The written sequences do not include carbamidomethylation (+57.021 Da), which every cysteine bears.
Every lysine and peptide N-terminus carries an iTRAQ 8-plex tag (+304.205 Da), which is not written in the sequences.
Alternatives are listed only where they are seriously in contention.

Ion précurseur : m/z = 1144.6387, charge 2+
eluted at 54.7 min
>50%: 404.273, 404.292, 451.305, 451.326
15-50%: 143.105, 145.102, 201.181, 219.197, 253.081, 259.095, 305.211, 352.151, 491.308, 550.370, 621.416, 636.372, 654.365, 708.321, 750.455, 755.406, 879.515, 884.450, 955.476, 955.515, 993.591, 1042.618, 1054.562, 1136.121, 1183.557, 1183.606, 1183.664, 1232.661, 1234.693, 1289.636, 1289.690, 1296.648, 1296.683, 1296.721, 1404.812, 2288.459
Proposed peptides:
1) VSYTEAVEILEEAVK, confident, 99%
Modified residues: only the fixed ones; Elemental formula: C89[13C]14H170N22[15N]2O33; Calculated monoisotopic mass: 2287.2773 Da; Intensity explained: 50%; Backbone bonds with an ion: 14 of 14; Measured neutral mass: 2287.263 Da
Annotation: [(451.326, "y1"), (550.370, "y2"), (621.416, "y3"), (750.455, "y4"), (879.515, "y5"), (1234.693, "y8"), (1404.812, "y10"), (404.273, "b1"), (491.308, "b2"), (654.365, "b3"), (755.406, "b4"), (884.450, "b5"), (955.515, "b6"), (1054.562, "b7"), (1183.606, "b8"), (1296.683, "b9"), (636.372, "b3-H2O"), (1136.121, "precursor-NH3(2+)"), (352.151, "internal SYT"), (305.211, "tag ion")]

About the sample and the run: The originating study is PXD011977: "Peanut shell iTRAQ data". Material from Arachis hypogaea was analysed. The sample: run type: fraction series; material: shell; extract: high-pH reversed-phase peptide fraction; itraq channels: mixed treatment conditions. Protease used: trypsin. Acquisition instrument: TripleTOF 5600.